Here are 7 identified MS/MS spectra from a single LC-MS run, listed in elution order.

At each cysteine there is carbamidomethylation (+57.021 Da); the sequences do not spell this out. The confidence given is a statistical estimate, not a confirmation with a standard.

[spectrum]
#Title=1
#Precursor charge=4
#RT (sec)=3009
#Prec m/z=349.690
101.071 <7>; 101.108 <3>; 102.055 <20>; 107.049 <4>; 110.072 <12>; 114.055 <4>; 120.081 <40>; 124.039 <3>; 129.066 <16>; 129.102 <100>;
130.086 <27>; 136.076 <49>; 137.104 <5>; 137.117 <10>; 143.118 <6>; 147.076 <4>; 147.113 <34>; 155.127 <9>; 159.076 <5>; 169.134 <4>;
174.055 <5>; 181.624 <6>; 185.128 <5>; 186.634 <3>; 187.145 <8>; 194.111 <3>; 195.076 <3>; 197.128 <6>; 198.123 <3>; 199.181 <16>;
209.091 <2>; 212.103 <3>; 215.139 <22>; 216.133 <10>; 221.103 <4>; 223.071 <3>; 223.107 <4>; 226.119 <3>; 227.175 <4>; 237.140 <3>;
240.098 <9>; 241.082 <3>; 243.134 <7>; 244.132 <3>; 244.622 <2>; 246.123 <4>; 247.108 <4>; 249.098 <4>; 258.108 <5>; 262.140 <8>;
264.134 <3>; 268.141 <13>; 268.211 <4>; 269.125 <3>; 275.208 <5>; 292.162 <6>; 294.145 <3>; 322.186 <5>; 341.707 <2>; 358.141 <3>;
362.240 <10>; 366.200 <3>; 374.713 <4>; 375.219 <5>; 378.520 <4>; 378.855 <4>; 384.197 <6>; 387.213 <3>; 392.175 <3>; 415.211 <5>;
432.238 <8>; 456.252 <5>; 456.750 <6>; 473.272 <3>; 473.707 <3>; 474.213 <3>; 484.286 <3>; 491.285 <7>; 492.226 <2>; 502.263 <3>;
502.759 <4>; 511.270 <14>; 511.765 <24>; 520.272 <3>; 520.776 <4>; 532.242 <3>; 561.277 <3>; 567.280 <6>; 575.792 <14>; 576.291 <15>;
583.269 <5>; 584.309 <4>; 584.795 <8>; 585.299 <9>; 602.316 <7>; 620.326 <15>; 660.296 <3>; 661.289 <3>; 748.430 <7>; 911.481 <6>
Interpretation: LLEQ[Deamidated]YKEESKK - fairly confident, 85% / LLEQYKEESKK isolated at M+1 - doubtful, 15%
Source protein: Heterogeneous nuclear ribonucleoprotein U (HNRNPU, Q00839) | Measured neutral mass: 1394.731 Da
Fragment annotation for the leading candidate:
147.113: y1
275.208: y2
362.240: y3
181.624: y3++
491.285: y4
620.326: y5
748.430: y6
374.713: y6++
911.481: y7
456.252: y7++
520.776: y8++
585.299: y9++
227.175: b2
561.277: b9++
129.102: y1-H2O
130.086: y1-NH3
473.272: y4-H2O
237.140: y4-H2O++
602.316: y5-H2O
366.200: y6-NH3++
511.765: y8-H2O++
576.291: y9-H2O++
199.181: a2
101.108: immonium K
102.055: immonium E
136.076: immonium Y
456.750: y7++ iso1

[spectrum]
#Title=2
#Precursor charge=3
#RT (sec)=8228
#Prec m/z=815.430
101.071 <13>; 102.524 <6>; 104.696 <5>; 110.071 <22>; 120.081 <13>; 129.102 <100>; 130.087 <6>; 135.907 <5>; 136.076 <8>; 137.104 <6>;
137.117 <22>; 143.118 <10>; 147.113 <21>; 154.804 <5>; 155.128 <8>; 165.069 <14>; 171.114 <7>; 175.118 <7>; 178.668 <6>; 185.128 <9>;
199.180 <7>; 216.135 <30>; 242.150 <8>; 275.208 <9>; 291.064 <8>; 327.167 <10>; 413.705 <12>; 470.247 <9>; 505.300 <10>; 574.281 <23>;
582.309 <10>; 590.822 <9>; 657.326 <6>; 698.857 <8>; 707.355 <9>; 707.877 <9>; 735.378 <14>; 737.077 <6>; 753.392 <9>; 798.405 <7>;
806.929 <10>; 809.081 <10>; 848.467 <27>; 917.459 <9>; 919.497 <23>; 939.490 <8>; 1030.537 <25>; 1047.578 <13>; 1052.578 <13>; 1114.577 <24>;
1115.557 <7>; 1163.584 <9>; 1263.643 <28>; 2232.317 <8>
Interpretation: SKESVSHAILQTDQALTETEKK isolated at M+1 - fairly confident, 90%
Source protein: Guanylate-binding protein 5 (GBP5, Q96PP8) | Measured neutral mass: 2443.268 Da (M+1 peak)
Fragment annotation:
147.113: y1
275.208: y2
505.300: y4
735.378: y6
848.467: y7
919.497: y8
1047.578: y9
1263.643: y11
1114.577: y20++
216.135: b2
413.705: b8++
939.490: b9
470.247: b9++
1052.578: b10
590.822: b11++
698.857: b13++
798.405: b15++
129.102: y1-H2O
130.087: y1-NH3
1030.537: y9-NH3
327.167: b3-H2O
582.309: b11-NH3++
809.081: p-H2O+++
185.128: internal-AI
242.150: internal-LQ
101.071: immonium Q
110.071: immonium H

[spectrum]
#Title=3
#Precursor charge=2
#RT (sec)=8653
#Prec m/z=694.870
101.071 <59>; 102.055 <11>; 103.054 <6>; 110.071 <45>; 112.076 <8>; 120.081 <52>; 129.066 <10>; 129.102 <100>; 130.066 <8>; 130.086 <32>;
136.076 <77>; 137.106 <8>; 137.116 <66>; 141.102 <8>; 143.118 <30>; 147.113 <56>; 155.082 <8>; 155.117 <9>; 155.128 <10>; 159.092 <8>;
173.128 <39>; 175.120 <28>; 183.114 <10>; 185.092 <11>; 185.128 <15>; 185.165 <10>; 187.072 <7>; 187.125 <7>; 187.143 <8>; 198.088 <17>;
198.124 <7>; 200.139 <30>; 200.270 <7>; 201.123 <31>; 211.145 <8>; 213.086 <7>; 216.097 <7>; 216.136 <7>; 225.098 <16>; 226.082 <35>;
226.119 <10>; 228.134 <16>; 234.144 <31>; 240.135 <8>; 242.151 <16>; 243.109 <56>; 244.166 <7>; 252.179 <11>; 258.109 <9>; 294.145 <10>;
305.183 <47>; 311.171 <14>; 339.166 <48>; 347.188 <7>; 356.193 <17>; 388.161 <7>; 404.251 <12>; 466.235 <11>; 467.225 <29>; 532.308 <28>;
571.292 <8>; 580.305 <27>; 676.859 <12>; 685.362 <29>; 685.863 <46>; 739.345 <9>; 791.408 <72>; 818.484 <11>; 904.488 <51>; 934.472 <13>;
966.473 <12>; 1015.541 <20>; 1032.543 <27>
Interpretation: QNLQLCVQVASK isolated at M+1 - fairly confident, 90%
Measured neutral mass: 1387.725 Da (M+1 peak)
Fragment annotation:
147.113: y1
234.144: y2
305.183: y3
404.251: y4
532.308: y5
791.408: y7
904.488: y8
1032.543: y9
243.109: b2
356.193: b3
129.102: y1-H2O
130.086: y1-NH3
216.136: y2-H2O
225.098: b2-H2O
226.082: b2-NH3
339.166: b3-NH3
466.235: b4-H2O
467.225: b4-NH3
580.305: b5-NH3
966.473: b8-H2O
101.071: a1
685.362: p-H2O++
685.863: p-NH3++
200.139: internal-NL-CO
228.134: internal-NL
242.151: internal-LQ

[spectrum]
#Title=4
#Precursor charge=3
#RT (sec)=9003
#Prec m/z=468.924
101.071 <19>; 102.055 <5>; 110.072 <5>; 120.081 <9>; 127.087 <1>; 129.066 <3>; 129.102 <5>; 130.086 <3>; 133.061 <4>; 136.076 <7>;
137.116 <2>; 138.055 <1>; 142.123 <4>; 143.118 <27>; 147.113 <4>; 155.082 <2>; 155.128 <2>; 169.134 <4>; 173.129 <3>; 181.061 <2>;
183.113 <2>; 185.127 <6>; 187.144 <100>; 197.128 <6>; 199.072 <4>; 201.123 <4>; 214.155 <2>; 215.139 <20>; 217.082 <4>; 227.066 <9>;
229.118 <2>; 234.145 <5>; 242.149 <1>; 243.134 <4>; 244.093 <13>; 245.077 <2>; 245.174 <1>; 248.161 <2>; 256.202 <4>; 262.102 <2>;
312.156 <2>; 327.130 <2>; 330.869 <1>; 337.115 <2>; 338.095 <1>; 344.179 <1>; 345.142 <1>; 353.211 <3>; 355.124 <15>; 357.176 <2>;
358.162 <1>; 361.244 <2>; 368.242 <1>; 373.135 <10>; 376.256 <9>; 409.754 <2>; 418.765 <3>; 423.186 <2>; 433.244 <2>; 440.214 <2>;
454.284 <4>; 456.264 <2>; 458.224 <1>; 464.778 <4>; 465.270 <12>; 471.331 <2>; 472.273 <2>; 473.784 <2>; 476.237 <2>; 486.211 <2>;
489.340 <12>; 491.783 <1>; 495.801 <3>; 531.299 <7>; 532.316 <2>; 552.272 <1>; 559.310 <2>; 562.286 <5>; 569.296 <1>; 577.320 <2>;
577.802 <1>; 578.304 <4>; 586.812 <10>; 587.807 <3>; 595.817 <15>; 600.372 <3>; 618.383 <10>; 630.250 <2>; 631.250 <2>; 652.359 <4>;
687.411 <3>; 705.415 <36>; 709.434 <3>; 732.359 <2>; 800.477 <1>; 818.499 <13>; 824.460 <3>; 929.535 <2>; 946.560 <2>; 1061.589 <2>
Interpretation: TLEDQLSEIKTK - confident, 99%
Source protein: Myosin-4 (MYH4, Q9Y623) | Measured neutral mass: 1403.750 Da
Fragment annotation:
147.113: y1
248.161: y2
376.256: y3
489.340: y4
245.174: y4++
618.383: y5
705.415: y6
353.211: y6++
818.499: y7
409.754: y7++
946.560: y8
473.784: y8++
1061.589: y9
531.299: y9++
595.817: y10++
652.359: y11++
215.139: b2
344.179: b3
129.102: y1-H2O
130.086: y1-NH3
471.331: y4-H2O
600.372: y5-H2O
687.411: y6-H2O
929.535: y8-NH3
464.778: y8-H2O++
465.270: y8-NH3++
586.812: y10-H2O++
197.128: b2-H2O
187.144: a2
173.129: internal-LS-CO
183.113: internal-LS-H2O
199.072: internal-SE-H2O
201.123: internal-LS
214.155: internal-QL-CO
217.082: internal-SE
227.066: internal-ED-H2O
242.149: internal-QL
243.134: internal-LE
244.093: internal-DQ
245.077: internal-ED
355.124: internal-EDQ-H2O
357.176: internal-DQL
358.162: internal-LED
373.135: internal-EDQ
458.224: internal-QLSE
101.071: immonium Q
102.055: immonium E

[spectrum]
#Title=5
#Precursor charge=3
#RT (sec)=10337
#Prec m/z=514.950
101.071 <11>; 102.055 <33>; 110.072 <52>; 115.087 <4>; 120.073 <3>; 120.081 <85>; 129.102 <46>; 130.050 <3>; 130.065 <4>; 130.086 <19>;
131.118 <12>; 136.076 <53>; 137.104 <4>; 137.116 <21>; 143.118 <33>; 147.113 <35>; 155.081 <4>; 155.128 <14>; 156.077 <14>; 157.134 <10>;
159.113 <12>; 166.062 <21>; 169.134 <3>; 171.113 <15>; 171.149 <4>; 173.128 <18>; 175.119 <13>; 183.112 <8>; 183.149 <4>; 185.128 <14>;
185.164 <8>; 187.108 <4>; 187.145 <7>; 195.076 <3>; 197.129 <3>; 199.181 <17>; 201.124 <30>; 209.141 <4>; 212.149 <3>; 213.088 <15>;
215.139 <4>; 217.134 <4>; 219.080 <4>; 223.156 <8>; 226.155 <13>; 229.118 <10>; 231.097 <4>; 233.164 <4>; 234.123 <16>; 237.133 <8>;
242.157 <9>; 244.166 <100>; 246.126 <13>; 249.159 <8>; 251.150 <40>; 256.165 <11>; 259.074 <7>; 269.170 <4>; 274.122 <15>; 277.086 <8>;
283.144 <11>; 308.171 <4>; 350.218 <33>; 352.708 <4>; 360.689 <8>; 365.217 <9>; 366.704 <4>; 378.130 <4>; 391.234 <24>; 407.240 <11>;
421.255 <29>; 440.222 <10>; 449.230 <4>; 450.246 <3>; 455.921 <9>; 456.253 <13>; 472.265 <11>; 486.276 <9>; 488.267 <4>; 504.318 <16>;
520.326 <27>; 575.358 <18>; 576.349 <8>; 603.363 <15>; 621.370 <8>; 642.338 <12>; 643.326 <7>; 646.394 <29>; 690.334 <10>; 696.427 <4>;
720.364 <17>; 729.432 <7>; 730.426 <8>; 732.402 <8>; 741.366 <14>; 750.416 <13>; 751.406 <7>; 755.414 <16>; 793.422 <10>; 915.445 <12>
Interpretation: IHVAVTEM[Oxidation]AALFPK - confident, 99%
Source protein: ARF GTPase-activating protein GIT2 (GIT2, Q14161) | Measured neutral mass: 1541.828 Da
Fragment annotation:
147.113: y1
244.166: y2
391.234: y3
504.318: y4
575.358: y5
646.394: y6
793.422: y7
251.150: b2
350.218: b3
421.255: b4
520.326: b5
621.370: b6
750.416: b7
449.230: b8++
129.102: y1-H2O
130.086: y1-NH3
226.155: y2-H2O
729.432: y7-CH4SO
603.363: b6-H2O
732.402: b7-H2O
366.704: b7-H2O++
440.222: b8-H2O++
223.156: a2
143.118: internal-VA-CO
157.134: internal-AL-CO
171.113: internal-VA
173.128: internal-VT-CO
183.112: internal-VT-H2O
185.128: internal-AL
201.124: internal-VT
209.141: internal-HV-CO
213.088: internal-TE-H2O
219.080: internal-M[Oxidation]A
231.097: internal-TE
237.133: internal-HV
256.165: internal-AAL
259.074: internal-EM[Oxidation]-H2O
277.086: internal-EM[Oxidation]
308.171: internal-HVA
378.130: internal-TEM[Oxidation]
407.240: internal-HVAV
102.055: immonium E
110.072: immonium H
120.081: immonium F

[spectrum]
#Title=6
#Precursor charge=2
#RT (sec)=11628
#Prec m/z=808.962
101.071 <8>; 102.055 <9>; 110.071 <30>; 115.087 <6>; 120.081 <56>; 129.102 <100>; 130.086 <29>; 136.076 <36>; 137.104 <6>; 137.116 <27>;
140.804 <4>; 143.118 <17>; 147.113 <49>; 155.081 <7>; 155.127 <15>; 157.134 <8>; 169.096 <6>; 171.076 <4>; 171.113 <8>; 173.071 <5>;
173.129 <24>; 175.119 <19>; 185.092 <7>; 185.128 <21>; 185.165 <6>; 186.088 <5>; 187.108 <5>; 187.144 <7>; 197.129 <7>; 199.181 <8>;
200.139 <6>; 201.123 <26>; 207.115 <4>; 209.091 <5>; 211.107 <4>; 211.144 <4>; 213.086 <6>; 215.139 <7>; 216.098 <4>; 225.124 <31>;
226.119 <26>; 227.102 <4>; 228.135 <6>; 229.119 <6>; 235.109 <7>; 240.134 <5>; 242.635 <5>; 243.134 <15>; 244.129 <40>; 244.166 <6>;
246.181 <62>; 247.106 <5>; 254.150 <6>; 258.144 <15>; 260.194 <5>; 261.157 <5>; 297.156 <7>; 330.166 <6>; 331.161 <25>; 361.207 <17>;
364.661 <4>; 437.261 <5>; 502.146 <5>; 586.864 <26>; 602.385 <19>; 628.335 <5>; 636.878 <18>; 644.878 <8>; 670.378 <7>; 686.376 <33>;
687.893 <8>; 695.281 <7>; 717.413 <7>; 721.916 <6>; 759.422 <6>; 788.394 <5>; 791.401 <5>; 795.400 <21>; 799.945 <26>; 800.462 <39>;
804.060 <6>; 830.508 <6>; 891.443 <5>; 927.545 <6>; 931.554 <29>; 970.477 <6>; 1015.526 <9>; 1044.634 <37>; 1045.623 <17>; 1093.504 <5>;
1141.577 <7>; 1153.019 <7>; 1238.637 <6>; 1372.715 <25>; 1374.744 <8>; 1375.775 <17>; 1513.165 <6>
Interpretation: [Carbamyl]-SLSNKLTLDKLDVK - confident, 99%
Source protein: Phosphoglycerate kinase 1 (PGK1, P00558) | Measured neutral mass: 1615.909 Da
Fragment annotation:
147.113: y1
246.181: y2
361.207: y3
602.385: y5
717.413: y6
830.508: y7
931.554: y8
1044.634: y9
586.864: y10++
244.129: b2
331.161: b3
686.376: b6
1015.526: b9
129.102: y1-H2O
130.086: y1-NH3
226.119: b2-H2O
330.166: internal-TLD

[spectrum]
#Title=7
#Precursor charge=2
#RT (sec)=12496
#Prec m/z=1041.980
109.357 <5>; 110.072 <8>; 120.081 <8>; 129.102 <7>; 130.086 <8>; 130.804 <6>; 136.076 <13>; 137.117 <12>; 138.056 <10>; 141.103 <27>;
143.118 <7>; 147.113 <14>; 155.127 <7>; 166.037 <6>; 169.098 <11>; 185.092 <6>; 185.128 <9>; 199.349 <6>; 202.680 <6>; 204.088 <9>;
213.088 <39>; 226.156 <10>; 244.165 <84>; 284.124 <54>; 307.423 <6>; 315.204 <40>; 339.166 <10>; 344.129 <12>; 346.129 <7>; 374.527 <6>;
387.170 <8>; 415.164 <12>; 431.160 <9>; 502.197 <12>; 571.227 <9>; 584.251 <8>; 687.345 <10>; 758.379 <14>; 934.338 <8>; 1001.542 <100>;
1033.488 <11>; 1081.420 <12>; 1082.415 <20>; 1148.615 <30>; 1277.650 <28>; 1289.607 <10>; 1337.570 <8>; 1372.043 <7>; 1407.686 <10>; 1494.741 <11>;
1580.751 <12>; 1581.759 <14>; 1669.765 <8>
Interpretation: APDMSSSEEFPSFGAQVAPK isolated at M+1 - fairly confident, 90%
Source protein: Vigilin (HDLBP, Q00341) | Measured neutral mass: 2081.945 Da (M+1 peak)
Fragment annotation:
147.113: y1
244.165: y2
315.204: y3
1001.542: y10
1148.615: y11
1277.650: y12
1580.751: y15
169.098: b2
284.124: b3
415.164: b4
502.197: b5
934.338: b9
1081.420: b10
129.102: y1-H2O
130.086: y1-NH3
226.156: y2-H2O
571.227: b6-H2O
141.103: a2
387.170: a4
185.092: internal-PS
213.088: internal-PD
344.129: internal-PDM
431.160: internal-PDMS
120.081: immonium F
1082.415: b10 iso1
1581.759: y15 iso1

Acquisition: Sampled organism(s): Homo sapiens. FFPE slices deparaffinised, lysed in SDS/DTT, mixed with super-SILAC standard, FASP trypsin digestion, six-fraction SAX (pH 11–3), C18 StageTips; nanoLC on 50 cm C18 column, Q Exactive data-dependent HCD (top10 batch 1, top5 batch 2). Digestion of the proteins employed trypsin. The technique used to fragment the peptides was HCD.